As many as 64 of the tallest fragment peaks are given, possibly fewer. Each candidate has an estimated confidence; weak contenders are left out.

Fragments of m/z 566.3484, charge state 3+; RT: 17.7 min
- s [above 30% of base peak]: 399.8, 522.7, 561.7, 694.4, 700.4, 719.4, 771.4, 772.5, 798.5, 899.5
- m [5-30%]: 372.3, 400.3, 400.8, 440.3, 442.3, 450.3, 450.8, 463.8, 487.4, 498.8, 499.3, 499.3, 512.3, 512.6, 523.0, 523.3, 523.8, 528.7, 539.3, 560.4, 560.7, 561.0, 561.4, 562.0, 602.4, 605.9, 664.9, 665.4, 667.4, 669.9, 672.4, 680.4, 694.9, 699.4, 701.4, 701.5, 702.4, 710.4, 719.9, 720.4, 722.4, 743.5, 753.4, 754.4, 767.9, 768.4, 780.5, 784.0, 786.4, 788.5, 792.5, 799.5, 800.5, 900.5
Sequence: TVRLTEAKPVDKVKL (confidence 99%)
Mods: none; Elemental formula: C76H137N21O22; Theoretical neutral mass: 1696.0247 Da; Error: -0.8 ppm; Share of listed intensity explained: 45%; Bond coverage: 9 of 14; Source protein: Large ribosomal subunit protein bL12m (MRPL12, P52815); Location: 131-145; Protein's organism: Homo sapiens; Measured neutral mass: 1696.023 Da; Residues the ladder does not order: T1-E6
Explained peaks: y(7)++ at 399.8, b(8)++ at 450.3, y(8)++ at 463.8, y(4)+ at 487.4, b(9)++ at 498.8, b(14)+++ at 522.7, p-H2O+++ at 560.4, y(5)+ at 602.4, b(12)++ at 669.9, a(6)+ at 672.4, b(6)+ at 700.4, y(6)+ at 701.4, b(13)++ at 719.4, b(7)-H2O+ at 753.4, b(7)+ at 771.4, b(7)+ isotope at 772.5, y(7)+ or y(14)++ at 798.5, b(8)+ at 899.5, b(8)+ isotope at 900.5

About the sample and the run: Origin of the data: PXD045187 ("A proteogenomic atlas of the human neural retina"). Origin (species): Homo sapiens. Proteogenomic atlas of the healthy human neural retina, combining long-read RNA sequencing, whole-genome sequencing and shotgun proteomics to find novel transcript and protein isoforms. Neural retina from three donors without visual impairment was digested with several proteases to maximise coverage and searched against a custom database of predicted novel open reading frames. Sample conditions: material: neural retina; clinical group: healthy (no visual impairment). Digestion protease: chymotrypsin. Tandem mass spectra were obtained on timsTOF Pro 2. The fragment scans are low resolution (about ±0.5 m/z).